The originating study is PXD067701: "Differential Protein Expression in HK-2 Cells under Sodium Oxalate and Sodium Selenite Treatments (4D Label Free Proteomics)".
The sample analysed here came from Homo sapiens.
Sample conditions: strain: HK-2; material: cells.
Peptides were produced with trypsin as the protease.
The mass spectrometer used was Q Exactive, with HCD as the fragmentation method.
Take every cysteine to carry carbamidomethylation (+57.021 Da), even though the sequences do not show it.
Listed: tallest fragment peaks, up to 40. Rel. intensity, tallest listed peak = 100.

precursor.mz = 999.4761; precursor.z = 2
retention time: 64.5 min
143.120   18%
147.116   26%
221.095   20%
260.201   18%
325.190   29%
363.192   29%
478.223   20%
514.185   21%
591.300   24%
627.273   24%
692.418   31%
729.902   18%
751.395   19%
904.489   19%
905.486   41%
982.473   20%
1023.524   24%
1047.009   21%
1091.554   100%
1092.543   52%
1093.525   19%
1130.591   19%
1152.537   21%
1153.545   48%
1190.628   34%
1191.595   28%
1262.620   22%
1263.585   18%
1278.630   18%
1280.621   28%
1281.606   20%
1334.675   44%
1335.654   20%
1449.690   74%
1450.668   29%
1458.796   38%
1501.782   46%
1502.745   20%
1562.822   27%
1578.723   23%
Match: YGAQEDGSVGEGDLSCILK (0.99)
Modified residues: only the fixed ones | Chemical formula: C83H132N22O33S | Calculated monoisotopic mass: 1996.9048 Da | Mass error: +16.4 ppm | Explained intensity: 32% | Cleavages seen: 9 of 18 | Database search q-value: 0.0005 | Protein's organism: Homo sapiens | Neutral mass: 1996.938 Da | Order taken from the database: Y1-G2, A3-Q4, G7-S8, G10-E11, G12-I17
Peak identities: 147.116 -> y1; 260.201 -> y2; 905.486 -> y8; 1091.554 -> y10; 1190.628 -> y11; 1334.675 -> y13; 1449.690 -> y14; 1578.723 -> y15; 221.095 -> b2